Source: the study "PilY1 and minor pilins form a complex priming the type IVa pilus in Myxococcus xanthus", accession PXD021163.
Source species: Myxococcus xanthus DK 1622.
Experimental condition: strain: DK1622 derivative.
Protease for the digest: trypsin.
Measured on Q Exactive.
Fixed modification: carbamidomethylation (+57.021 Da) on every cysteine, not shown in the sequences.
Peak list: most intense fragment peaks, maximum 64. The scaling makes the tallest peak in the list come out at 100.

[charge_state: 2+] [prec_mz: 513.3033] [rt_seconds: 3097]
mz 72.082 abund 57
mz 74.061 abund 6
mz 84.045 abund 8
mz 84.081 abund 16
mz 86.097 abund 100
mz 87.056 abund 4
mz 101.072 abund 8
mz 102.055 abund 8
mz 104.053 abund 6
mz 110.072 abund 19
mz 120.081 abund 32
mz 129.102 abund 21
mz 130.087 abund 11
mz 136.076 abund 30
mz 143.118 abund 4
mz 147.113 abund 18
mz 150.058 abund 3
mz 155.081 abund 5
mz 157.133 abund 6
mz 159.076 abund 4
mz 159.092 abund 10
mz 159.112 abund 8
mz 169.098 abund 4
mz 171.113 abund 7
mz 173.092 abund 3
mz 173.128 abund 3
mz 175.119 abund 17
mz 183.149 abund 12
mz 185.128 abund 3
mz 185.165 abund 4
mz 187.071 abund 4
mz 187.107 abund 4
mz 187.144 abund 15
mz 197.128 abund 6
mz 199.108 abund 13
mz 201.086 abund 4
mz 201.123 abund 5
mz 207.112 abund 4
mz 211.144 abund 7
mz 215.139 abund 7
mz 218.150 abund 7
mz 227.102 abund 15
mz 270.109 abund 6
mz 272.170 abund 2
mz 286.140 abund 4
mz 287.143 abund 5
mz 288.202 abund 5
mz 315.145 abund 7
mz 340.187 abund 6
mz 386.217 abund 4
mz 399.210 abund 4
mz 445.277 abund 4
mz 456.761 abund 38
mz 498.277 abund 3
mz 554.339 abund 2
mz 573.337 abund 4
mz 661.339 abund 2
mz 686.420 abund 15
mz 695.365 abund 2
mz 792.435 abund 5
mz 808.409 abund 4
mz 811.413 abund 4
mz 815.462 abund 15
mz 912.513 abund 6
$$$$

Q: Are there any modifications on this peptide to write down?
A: Nope.

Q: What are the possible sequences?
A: LPELQNLAK (very strong, 99%)

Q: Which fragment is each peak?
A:
y1 147.113
y2 218.150
y4 445.277
y5 573.337
y6 686.420
y7 815.462
y8 912.513
y8(2+) 456.761
b2 211.144
b3 340.187
y1-H2O 129.102
y1-NH3 130.087
y2-NH3 201.123
a2 183.149
imm E-H2O 84.045
imm K-NH3 84.081
imm L/I 86.097
imm N 87.056
imm Q 101.072
imm E 102.055

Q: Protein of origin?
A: Chromosome-partitioning protein ParB (parB, Q1CVJ4), residues 203 to 211.

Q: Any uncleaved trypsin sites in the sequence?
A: No missed sites.